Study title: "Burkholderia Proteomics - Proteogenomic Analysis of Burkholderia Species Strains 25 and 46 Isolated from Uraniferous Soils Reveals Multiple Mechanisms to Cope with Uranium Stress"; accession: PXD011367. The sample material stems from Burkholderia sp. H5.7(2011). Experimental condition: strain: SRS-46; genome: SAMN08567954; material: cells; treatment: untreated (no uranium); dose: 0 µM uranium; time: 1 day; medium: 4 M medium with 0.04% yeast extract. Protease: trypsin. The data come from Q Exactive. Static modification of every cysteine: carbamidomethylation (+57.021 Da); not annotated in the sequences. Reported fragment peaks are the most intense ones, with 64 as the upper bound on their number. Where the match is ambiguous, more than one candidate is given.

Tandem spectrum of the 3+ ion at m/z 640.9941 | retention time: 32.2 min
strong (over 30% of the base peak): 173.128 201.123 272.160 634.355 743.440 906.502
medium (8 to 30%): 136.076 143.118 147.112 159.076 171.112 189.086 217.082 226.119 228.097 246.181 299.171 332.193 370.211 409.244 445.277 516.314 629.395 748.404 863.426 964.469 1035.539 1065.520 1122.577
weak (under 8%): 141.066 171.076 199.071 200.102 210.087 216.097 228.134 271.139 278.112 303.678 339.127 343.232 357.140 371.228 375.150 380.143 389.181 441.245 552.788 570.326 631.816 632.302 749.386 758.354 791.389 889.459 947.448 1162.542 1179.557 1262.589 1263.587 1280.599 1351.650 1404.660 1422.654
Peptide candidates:
1) SIAVQAATNTTDNPQYVK, probability 99%
Modifications: none
Molecular formula: C82H133N23O30
Bond coverage: 14 of 17
From protein: Uncharacterized protein (WJ68_12340, A0A118RCC2)
Precursor neutral mass: 1919.960 Da
Fragment annotation: y(1) = 147.11; y(2) = 246.18; y(3) = 409.24; y(5) = 634.36; y(6) = 748.40; y(7) = 863.43; y(8) = 964.47; y(9) = 1065.52; y(10) = 1179.56; y(11) = 1280.60; y(12) = 1351.65; b(2) = 201.12; b(3) = 272.16; b(4) = 371.23; b(6) = 570.33; y(8)-NH3 = 947.45; y(10)-NH3 = 1162.54; y(11)-H2O = 1262.59; y(11)-NH3 = 1263.59; y(11)-NH3 2+ = 632.30; y(13)-H2O = 1404.66; a(2) = 173.13; a(4) = 343.23; internal AV-CO = 143.12; internal AV = 171.11; internal TD-CO = 189.09; internal TD-H2O = 199.07; internal QA = 200.10; internal TN = 216.10; internal TD = 217.08; internal PQ = 226.12; internal VQ = 228.13; internal QAA = 271.14; internal AVQ = 299.17; internal AVQA = 370.21; internal PQY = 389.18; immonium Y = 136.08
Probably co-isolated: GTSEYNLALGQK, charge 2, m/z 640.83; its peaks: b(2) = 159.08; y(3) = 332.19; b(4) = 375.15; y(4) = 445.28; y(5) = 516.31; y(6) = 629.40; y(7) = 743.44; y(8) = 906.50; y(9) = 1035.54; y(10) = 1122.58